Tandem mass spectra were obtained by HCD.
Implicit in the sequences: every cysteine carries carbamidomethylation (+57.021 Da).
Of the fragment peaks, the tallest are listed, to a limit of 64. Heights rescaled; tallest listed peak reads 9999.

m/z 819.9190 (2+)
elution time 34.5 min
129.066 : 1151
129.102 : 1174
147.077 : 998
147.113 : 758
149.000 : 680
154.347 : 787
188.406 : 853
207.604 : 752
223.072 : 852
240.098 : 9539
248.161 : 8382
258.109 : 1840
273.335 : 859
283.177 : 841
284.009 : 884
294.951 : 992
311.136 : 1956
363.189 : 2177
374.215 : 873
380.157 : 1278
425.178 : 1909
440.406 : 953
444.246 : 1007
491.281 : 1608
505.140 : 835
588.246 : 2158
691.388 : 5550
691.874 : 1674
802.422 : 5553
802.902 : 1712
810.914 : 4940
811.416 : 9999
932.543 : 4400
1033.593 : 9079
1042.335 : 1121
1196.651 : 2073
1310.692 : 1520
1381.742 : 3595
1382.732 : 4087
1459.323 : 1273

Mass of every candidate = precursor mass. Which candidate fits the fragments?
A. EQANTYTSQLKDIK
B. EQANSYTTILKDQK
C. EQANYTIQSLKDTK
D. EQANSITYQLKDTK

Chosen: C (EQANYTIQSLKDTK). How many b and y ions does each candidate match? 6 for A, 5 for B, 11 for C and 8 for D.

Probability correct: 0.99
Ions assigned:
147.113 y(1)
248.161 y(2)
363.189 y(3)
491.281 y(4)
691.388 y(6)
932.543 y(8)
1033.593 y(9)
1196.651 y(10)
1310.692 y(11)
1381.742 y(12)
258.109 b(2)
129.102 y(1)-H2O
802.422 y(7)-NH3
240.098 b(2)-H2O
311.136 b(3)-H2O
425.178 b(4)-H2O
588.246 b(5)-H2O
810.914 prec-H2O^2
811.416 prec-NH3^2
444.246 internal-SLKD